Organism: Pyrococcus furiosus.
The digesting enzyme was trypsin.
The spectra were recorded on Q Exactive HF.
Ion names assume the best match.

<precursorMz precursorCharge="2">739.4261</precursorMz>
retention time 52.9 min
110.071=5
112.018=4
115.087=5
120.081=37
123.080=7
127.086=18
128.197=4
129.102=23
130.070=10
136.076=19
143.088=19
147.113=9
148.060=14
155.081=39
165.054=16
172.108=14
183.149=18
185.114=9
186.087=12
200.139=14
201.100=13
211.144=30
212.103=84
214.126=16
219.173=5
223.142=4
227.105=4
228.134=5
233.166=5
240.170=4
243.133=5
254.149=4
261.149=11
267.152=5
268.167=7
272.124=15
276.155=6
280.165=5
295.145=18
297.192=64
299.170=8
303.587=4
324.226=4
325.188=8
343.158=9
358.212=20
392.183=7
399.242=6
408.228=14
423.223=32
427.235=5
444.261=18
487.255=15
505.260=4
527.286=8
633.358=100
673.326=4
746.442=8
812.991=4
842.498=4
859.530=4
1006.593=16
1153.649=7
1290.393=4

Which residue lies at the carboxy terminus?
Lysine, written K.

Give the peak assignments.
y1 +K (147.113), y2 +E (276.155), y3 +F (423.223), y5 +PI (633.358), y6 +I (746.442), y7 +I (859.530), y8 +F (1006.593), y9 +F (1153.649), b2 +GP (155.081), b3 +G (212.103), b4 +L (325.188), y1-H2O (129.102), y7-NH3 (842.498), a2 (127.086), a4 (297.192), internal-IP-CO (183.149), internal-IP (211.144), internal-PGL (268.167), internal-FF (295.145), internal-IIP (324.226), internal-PIF (358.212), internal-LFF (408.228), internal-PIFE (487.255), imm F (120.081)

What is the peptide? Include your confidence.
GPGLFFIIPIFEK (0.99)

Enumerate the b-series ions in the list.
b2, b3 and b4.

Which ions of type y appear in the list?
y1, y2, y3, y5, y6, y7, y8 and y9.

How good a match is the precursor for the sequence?
Using the theoretical m/z of 739.4263, one obtains an error of -0.3 ppm.

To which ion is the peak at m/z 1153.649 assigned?
The peak at m/z 1153.649 comes from y9, that is, the last 9 residues (FFIIPIFEK), charge 1+.